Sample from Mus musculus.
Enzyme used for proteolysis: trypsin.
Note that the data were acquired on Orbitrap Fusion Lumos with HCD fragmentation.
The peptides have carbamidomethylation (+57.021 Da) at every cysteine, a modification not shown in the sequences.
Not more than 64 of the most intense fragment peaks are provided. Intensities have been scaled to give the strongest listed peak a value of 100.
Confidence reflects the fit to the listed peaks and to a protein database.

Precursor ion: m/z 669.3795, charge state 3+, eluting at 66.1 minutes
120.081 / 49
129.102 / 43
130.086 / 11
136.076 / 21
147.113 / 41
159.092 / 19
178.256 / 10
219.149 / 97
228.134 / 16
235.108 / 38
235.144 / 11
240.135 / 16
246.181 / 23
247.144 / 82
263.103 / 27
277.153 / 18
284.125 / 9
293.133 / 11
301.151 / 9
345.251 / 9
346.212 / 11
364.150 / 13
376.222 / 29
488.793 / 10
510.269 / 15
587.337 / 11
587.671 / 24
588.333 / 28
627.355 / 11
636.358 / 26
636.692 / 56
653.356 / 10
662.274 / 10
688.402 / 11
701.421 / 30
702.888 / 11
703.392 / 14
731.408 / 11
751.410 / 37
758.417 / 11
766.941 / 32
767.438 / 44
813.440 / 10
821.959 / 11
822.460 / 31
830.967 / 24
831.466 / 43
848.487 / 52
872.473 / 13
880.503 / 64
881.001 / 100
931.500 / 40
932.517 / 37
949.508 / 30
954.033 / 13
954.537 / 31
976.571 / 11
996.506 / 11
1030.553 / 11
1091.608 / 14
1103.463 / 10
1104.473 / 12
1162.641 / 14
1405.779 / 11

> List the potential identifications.
VFVQKEIADKFINEVVK (99%)

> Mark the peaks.
immonium F 120.081 | y1-H2O+ 129.102 | y1-NH3+ 130.086 | y1+ 147.113 | a2+ 219.149 | VQ internal 228.134 | y2+ 246.181 | b2+ 247.144 | y3+ 345.251 | b3+ 346.212 | y8++ 488.793 | y15+++ 587.337 | y5+ 588.333 | y16+++ 636.358 | y16+++ M+1 636.692 | b11++ 653.356 | y6+ 701.421 | y12++ 702.888 | y12++ M+1 703.392 | b6+ 731.408 | b13-NH3++ 758.417 | y14-H2O++ 821.959 | y14-NH3++ 822.460 | y14++ 830.967 | y7-NH3+ 831.466 | y7+ 848.487 | b15-NH3++ 872.473 | y15++ 880.503 | y15++ M+1 881.001 | y16++ 954.033 | y8+ 976.571 | b9+ 1030.553 | y9+ 1091.608 | y10+ 1162.641